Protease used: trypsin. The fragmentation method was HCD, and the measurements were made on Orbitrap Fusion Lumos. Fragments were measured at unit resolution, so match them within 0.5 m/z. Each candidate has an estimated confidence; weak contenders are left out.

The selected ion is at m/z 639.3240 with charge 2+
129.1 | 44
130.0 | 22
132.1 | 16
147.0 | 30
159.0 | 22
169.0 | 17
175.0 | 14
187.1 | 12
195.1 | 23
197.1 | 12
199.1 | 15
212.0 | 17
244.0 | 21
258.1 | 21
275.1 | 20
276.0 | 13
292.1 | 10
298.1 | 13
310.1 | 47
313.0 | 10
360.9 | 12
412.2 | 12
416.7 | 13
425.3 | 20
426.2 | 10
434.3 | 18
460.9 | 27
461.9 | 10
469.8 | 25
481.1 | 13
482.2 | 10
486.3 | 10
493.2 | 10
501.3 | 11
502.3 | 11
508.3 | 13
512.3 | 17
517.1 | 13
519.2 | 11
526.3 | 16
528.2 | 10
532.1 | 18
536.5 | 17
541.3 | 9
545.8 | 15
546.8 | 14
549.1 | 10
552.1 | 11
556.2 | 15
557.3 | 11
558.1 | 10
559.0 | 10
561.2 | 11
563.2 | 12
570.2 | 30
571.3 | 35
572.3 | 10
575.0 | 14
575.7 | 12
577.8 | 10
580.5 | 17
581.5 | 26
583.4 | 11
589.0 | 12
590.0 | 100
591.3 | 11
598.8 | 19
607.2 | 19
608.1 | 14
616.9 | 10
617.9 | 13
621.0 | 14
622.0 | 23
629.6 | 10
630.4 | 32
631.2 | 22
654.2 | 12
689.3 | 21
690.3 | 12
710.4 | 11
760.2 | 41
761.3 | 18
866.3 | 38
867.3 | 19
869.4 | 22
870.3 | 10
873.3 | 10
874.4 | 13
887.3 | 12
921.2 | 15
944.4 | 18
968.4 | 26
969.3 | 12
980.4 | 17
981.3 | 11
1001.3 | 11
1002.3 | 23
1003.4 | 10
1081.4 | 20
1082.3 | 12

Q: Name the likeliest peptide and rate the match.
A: VPTNPDKTDYK (prob. 99%)

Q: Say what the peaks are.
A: y1 = 147.0, y2 = 310.1, y4 = 526.3, y5 = 654.2, y7 = 866.3, y8 = 980.4, y9 = 1081.4, y9(2+) = 541.3, y10(2+) = 590.0, b2 = 197.1, b3 = 298.1, b4 = 412.2, b9 = 968.4, y1-H2O = 129.1, y2-H2O = 292.1, b6-NH3 = 607.2, a2 = 169.0, p-H2O(2+) = 630.4, y7 iso1 = 867.3, b9 iso1 = 969.3, y8 iso1 = 981.3, y9 iso1 = 1082.3